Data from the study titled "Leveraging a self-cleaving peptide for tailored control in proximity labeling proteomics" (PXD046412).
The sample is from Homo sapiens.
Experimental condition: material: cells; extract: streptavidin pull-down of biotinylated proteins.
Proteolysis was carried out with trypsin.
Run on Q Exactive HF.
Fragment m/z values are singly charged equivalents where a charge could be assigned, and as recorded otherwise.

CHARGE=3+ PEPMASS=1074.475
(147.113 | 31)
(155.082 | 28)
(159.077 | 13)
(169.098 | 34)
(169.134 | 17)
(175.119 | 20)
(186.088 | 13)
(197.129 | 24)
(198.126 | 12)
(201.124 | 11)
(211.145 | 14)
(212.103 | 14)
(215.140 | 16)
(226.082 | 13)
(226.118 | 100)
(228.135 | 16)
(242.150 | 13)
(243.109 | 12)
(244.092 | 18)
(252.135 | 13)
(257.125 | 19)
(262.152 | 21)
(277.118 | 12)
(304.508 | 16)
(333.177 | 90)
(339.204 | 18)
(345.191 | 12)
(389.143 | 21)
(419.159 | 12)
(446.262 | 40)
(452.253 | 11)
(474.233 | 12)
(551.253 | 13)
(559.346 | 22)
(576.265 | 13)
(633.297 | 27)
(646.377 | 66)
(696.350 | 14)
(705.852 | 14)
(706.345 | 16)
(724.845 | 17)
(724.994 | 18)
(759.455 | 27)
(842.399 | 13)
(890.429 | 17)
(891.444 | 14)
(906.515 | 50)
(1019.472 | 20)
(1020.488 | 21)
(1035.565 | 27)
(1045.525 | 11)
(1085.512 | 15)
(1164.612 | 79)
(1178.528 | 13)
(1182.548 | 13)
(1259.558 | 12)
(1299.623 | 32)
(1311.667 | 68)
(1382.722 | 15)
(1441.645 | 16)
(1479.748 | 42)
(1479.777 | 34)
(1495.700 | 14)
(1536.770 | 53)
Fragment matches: y1 (147.11) | int GP (155.08) | int PA (169.10) | int GQ (186.09) | int LS (201.12) | int NE-18 (226.08) | int AGP (226.12) | int NE (244.09) | b3 (257.13) | int FE (277.12) | y3 (333.18) | y4 (446.26) | y5 (559.35) | y6 (646.38) | y7 (759.46) | y9 (1035.57) | y10 (1164.61) | y11 (1311.67) | y12 (1382.72) | y13 (1479.78)
Interpretation: AGQSSEEEM(ox)YNNEEAGPAFEEFLSLIGEK
Estimated confidence: 99%
PTMs: oxidation on M9
Elemental formula: C138H205N33O54S
Intensity explained: 49%
Bonds covered: 12 of 28
From protein: Signal-induced proliferation-associated 1-like protein 3 (SIPA1L3, O60292)
Position in protein: 632-660
Taxon: Homo sapiens
Order not shown by the fragments: A1-Q3, S4-G16, E21-F22, G27-E28